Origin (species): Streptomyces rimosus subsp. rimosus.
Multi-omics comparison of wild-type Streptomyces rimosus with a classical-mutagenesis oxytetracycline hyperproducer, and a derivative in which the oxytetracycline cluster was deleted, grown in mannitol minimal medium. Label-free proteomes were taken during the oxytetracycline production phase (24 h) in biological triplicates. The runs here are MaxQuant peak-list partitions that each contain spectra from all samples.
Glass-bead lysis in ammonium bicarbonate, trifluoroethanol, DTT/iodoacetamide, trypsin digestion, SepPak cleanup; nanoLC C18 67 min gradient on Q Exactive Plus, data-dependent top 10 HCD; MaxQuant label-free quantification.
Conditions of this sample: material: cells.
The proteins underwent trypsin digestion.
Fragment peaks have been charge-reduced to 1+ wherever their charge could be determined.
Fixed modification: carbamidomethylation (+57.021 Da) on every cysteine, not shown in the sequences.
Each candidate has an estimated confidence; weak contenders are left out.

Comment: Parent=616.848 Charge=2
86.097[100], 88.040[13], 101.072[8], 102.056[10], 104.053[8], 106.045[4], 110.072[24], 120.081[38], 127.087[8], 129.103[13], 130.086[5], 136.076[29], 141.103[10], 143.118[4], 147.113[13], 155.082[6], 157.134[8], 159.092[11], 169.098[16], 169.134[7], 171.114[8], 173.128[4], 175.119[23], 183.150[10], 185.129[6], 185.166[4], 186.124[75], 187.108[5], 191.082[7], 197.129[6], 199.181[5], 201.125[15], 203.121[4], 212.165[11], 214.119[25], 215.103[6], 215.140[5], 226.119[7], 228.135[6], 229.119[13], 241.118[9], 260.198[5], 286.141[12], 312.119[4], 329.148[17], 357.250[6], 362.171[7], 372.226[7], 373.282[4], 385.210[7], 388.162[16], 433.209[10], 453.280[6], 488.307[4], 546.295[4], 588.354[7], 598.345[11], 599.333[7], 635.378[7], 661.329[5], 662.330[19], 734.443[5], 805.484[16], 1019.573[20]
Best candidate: NVDVAVFDLIK, almost certain
Modifications: none
Molecular formula: C57H93N13O17
Cleavages seen: 9 of 10
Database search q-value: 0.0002
Protein match: Membrane lipoprotein TmpC (tmpC, A0ABY3Z0R8)
Species: Streptomyces rimosus
Precursor neutral mass: 1231.681 Da
Peak identities:
86.097	imm. L/I
88.040	imm. D
120.081	imm. F
129.103	y1-H2O
130.086	y1-NH3
143.118	internal VA-CO
147.113	y1
171.114	internal VA
186.124	a2
187.108	internal VD-CO
201.125	internal DL-CO
214.119	b2
215.103	internal VD
229.119	internal DL
260.198	y2
286.141	internal DVA
312.119	b3-NH3
329.148	b3
362.171	internal VFD
373.282	y3
385.210	internal VDVA
433.209	internal AVFD
488.307	y4
635.378	y5
734.443	y6
805.484	y7
1019.573	y9